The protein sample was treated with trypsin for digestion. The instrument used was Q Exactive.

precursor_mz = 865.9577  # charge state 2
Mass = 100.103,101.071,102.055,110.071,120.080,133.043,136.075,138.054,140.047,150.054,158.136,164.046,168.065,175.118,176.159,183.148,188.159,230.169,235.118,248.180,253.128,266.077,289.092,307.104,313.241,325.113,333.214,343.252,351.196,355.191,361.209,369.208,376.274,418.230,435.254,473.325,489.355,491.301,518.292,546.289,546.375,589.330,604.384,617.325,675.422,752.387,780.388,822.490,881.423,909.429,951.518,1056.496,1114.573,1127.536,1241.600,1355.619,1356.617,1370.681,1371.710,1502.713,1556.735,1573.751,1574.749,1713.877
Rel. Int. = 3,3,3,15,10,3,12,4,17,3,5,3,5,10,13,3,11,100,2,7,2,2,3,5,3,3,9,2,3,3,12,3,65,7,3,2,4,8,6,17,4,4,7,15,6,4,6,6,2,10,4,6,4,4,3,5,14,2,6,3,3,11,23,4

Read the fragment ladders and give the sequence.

With a charge of 2+, the precursor at m/z 865.9577 amounts to 1729.901 Da as a neutral molecule.

For the y series, read from the C-terminus and start from water plus a proton (19.018):
y1 376.274: +357.256 = K(+229.16)
y2 491.301: +115.027 = D
y3 604.384: +113.083 = L/I
y4 675.422: +71.038 = A
y5 822.490: +147.068 = F
MH+ - last y ion: 908.42 = an unresolved gap

From a start of one proton (1.007), the b ions read from the N-terminal end:
b1 361.209: +360.202 = M with the terminal +229.16
b2 418.230: +57.021 = G
b3 546.289: +128.059 = Q
b4 617.325: +71.036 = A
b5 780.388: +163.063 = Y
b6 909.429: +129.041 = E
b7 1056.496: +147.067 = F
b8 1127.536: +71.040 = A
What remains between the final b ion and the whole peptide (MH+, less water)? 585.36 = an unresolved gap

The peptide in the match is [+229.1629]-MGQAYEFALDK[+229.1629], at 1729.911 Da by calculation. The masses do not tell L from I, so that choice is not read from the ladders.

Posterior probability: 90%
Explained peaks:
imm. Q	101.071
imm. E	102.055
imm. F	120.080
imm. Y	136.075
intact tag	230.169
a1	333.214
b1	361.209
y1	376.274
b2	418.230
y2	491.301
a3	518.292
b3	546.289
a4	589.330
y3	604.384
b4	617.325
y4	675.422
b5	780.388
y5	822.490
b6	909.429
b7	1056.496
b8	1127.536